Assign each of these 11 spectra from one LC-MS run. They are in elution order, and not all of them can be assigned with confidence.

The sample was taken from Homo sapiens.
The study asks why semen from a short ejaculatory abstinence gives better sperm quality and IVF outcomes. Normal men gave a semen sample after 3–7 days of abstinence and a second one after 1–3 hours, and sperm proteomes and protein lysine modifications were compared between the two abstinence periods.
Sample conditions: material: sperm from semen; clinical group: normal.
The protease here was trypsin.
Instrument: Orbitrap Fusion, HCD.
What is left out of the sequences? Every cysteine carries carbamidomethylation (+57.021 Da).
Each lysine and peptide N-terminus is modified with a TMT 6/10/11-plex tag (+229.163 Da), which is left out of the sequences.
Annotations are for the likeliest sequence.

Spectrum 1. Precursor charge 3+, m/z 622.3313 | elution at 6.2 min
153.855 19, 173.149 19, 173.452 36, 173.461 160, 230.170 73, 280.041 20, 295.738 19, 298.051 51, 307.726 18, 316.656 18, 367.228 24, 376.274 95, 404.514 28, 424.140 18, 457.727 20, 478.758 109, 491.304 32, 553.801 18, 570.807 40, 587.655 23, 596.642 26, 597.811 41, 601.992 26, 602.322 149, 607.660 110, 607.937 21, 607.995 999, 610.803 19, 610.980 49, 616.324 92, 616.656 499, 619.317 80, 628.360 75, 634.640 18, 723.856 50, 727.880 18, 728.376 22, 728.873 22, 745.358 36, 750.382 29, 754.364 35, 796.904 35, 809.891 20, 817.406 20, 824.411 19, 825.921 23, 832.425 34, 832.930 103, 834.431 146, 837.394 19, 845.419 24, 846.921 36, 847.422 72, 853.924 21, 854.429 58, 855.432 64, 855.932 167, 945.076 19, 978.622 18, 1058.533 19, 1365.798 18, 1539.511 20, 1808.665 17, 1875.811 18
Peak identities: -
Rank 1: none found
Measured neutral mass: 1863.972 Da

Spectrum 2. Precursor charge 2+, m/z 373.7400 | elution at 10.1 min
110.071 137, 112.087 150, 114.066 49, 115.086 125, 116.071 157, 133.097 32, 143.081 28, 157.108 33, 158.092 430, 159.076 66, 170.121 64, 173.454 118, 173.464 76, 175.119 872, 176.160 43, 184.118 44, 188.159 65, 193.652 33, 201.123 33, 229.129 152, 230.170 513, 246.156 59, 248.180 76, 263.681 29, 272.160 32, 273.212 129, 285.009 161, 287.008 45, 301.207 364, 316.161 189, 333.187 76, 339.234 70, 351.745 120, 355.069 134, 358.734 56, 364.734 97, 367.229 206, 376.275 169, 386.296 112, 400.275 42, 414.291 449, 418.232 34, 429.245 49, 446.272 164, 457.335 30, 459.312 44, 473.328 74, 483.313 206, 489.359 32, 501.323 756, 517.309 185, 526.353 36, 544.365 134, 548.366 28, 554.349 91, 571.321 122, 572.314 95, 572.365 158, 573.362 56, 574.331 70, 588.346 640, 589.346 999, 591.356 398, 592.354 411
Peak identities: -
Rank 1: none found
Measured neutral mass: 745.465 Da

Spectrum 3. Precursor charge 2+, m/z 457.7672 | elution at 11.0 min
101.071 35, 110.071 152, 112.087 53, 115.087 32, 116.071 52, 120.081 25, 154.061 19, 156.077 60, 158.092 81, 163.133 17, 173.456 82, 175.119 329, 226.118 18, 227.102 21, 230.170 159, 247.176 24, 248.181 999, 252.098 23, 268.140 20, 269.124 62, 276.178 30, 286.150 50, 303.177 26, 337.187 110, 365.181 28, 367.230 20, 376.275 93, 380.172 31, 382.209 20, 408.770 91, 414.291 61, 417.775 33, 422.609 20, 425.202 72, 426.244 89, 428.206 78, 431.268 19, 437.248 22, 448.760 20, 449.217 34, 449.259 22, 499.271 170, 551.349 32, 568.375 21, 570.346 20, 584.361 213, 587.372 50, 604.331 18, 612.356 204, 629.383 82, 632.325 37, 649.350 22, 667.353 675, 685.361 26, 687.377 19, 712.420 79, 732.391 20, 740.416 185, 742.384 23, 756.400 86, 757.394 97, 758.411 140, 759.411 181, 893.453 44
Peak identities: -
Rank 1: not identified
Measured neutral mass: 913.520 Da

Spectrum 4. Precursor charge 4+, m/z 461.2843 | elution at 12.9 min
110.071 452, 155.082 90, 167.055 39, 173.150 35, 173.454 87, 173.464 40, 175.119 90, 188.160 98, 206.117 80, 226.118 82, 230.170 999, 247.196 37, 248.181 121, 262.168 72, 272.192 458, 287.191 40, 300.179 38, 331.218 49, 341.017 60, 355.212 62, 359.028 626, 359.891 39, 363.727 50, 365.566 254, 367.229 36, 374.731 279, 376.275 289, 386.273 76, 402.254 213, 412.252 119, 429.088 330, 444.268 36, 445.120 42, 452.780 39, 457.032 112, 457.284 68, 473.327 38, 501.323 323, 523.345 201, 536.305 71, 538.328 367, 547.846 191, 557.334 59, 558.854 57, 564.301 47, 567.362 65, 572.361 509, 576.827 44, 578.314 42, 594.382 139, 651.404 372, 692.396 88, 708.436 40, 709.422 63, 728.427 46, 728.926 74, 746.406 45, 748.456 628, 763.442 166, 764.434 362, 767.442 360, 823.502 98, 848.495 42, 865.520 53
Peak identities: -
Rank 1: unidentified
Measured neutral mass: 1841.108 Da

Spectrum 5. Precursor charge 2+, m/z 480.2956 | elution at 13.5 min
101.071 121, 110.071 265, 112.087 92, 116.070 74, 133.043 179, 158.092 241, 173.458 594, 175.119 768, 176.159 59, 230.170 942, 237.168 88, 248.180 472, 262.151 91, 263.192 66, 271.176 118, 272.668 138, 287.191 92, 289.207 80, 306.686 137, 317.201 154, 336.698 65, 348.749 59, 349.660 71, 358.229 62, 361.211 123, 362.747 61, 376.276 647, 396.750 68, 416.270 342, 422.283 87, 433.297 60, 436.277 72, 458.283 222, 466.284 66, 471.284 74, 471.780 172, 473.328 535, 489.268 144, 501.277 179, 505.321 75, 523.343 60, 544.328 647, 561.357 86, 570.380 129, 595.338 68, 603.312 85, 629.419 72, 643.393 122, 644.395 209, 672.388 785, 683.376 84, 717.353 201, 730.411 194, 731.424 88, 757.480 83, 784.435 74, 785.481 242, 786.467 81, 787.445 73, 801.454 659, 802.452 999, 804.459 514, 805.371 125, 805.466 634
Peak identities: 175.12 (y1) | 416.27 (b2) | 544.33 (b4) | 672.39 (b5) | 158.09 (y1-NH3) | 271.18 (y2-NH3) | 644.40 (a5) | 471.78 (p-NH3(2+)) | 101.07 (Q immonium) | 112.09 (R-NH3 immonium) | 230.17 (cleaved tag)
Rank 1: VSGAQLR
Certainty: long shot, 15%
Competing matches: SVGAALGR (long shot, 10%); SVGAQLR (long shot, 10%)
Measured neutral mass: 958.577 Da

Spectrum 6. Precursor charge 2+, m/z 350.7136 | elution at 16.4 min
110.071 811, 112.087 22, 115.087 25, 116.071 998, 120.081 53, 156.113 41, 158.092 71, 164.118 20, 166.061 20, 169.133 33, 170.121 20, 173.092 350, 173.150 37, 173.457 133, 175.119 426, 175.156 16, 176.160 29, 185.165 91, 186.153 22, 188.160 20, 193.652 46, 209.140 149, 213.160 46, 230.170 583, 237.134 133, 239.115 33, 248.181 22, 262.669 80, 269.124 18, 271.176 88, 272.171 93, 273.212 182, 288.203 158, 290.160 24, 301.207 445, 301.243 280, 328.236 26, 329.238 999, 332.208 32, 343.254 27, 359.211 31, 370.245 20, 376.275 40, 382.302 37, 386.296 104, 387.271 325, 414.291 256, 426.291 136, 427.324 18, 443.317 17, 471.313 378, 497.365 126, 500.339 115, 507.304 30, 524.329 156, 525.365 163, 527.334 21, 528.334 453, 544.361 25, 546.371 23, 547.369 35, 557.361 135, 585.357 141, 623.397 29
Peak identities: -
Rank 1: unassigned
Measured neutral mass: 699.413 Da

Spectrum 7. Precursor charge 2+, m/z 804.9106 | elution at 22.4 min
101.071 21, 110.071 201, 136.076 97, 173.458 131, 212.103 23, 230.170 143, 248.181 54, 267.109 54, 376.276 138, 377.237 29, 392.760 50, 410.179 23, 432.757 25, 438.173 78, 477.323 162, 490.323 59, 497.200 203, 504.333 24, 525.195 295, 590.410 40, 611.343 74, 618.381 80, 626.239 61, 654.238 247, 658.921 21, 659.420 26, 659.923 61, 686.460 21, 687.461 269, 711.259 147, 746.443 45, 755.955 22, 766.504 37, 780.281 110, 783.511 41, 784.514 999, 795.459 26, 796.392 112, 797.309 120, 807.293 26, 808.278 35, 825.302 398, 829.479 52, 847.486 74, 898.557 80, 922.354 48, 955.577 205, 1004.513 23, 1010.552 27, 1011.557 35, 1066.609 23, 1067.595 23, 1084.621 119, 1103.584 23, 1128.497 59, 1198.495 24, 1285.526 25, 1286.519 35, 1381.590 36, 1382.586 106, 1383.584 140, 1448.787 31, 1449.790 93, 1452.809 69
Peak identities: -
Rank 1: unknown
Measured neutral mass: 1607.807 Da

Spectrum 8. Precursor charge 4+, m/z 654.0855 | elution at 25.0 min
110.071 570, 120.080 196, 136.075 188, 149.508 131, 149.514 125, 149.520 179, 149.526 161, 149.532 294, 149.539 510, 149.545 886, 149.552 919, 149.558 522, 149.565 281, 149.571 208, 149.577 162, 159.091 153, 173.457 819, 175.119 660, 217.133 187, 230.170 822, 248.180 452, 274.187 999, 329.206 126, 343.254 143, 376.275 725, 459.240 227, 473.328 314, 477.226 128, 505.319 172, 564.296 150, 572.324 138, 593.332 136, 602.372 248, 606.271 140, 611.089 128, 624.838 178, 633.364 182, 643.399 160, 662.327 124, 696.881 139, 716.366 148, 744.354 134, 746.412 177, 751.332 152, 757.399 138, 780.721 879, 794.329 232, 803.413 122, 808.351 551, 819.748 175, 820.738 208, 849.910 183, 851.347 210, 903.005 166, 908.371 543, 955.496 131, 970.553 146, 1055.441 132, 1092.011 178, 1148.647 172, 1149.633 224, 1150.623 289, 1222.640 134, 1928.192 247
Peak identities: -
Rank 1: not identified
Measured neutral mass: 2612.313 Da

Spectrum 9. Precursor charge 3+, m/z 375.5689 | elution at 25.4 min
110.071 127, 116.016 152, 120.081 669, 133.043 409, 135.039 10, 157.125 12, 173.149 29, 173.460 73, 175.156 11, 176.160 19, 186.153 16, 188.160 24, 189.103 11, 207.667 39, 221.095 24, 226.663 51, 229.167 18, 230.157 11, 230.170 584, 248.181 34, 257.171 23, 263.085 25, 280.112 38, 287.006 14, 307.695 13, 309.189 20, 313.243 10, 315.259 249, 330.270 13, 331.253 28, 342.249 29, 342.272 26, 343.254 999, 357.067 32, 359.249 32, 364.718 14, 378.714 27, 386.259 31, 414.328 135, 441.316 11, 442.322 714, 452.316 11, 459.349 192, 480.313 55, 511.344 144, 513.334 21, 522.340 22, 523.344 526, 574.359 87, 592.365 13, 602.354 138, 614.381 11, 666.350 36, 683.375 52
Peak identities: -
Rank 1: no reliable match
Measured neutral mass: 1123.685 Da

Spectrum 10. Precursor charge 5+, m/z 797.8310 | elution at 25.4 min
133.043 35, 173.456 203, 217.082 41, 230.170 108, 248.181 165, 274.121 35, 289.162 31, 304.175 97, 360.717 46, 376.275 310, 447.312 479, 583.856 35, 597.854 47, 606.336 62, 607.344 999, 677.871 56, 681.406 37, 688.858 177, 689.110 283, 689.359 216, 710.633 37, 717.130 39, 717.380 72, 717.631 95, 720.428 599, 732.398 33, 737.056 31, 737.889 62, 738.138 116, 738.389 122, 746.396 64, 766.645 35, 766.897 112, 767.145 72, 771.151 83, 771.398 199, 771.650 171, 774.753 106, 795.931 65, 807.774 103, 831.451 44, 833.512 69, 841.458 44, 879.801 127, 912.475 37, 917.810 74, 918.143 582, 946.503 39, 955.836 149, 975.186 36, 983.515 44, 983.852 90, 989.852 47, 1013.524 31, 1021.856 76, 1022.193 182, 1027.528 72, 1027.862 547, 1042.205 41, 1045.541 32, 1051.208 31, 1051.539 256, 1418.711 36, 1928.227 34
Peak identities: -
Rank 1: unidentified
Measured neutral mass: 3984.119 Da

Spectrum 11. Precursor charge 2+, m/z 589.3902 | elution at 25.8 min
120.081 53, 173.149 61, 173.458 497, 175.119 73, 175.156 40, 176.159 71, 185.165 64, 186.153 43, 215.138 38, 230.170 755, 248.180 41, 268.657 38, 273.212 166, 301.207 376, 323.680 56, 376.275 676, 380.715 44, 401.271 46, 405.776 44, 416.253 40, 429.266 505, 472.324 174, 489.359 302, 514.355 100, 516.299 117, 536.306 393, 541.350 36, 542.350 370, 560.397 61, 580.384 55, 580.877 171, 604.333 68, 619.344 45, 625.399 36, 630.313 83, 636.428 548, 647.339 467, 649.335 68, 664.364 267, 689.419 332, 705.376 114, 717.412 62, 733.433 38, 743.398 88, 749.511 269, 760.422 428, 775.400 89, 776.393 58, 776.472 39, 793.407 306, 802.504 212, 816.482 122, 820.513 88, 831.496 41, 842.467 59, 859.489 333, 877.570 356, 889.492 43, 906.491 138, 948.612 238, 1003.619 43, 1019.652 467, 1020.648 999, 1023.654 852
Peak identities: -
Rank 1: unassigned
Measured neutral mass: 1176.766 Da